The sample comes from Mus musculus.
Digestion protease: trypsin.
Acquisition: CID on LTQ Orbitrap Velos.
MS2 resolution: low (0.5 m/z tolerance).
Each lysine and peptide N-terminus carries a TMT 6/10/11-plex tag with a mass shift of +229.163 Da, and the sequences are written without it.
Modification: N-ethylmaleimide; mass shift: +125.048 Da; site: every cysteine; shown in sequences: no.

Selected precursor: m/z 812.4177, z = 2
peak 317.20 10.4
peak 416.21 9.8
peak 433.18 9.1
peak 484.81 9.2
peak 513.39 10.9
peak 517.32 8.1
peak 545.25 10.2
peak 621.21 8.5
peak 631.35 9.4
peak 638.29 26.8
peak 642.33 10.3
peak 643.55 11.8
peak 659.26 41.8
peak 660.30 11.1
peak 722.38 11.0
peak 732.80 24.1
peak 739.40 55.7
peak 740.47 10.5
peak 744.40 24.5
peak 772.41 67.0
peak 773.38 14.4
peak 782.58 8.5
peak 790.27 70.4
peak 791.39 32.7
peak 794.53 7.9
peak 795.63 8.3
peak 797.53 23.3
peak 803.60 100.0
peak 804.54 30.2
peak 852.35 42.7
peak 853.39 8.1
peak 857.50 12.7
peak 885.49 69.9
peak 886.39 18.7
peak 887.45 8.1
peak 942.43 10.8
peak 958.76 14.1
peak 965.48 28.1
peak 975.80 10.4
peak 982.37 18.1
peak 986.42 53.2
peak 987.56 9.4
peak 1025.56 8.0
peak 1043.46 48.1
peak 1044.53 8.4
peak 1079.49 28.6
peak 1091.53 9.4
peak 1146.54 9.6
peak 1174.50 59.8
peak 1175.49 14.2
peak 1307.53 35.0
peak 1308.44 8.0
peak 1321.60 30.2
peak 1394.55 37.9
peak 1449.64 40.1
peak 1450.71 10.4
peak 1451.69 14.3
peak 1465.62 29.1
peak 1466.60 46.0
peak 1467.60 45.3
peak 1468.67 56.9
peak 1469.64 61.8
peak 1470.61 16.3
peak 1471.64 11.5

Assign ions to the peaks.
y(5) (638.29) | y(6) +T (739.40) | y(7) +I (852.35) | y(8) +L (965.48) | y(9) +N (1079.49) | y(10) +C (1307.53) | b(1) +S (317.20) | b(2) +C (545.25) | b(3) +N (659.26) | b(4) +L (772.41) | b(5) +I (885.49) | b(6) +T (986.42) | b(7) +G (1043.46) | b(8) +M (1174.50) | b(9) +F (1321.60) | b(10) +Q (1449.64) | y(3)-NH3 (433.18) | y(5)-NH3 (621.21) | b(3)-NH3 (642.33) | b(7)-H2O (1025.56) | a(2) (517.32) | a(3) (631.35) | a(4) (744.40) | a(8) (1146.54) | parent-H2O^2+ (803.60) | b(3) isotope (660.30) | y(6) isotope (740.47) | b(4) isotope (773.38) | y(7) isotope (853.39) | b(5) isotope (886.39) | b(6) isotope (987.56) | b(7) isotope (1044.53) | b(8) isotope (1175.49) | y(10) isotope (1308.44) | b(10) isotope (1450.71)

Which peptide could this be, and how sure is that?
SCNLITGMFQR, confident, 99%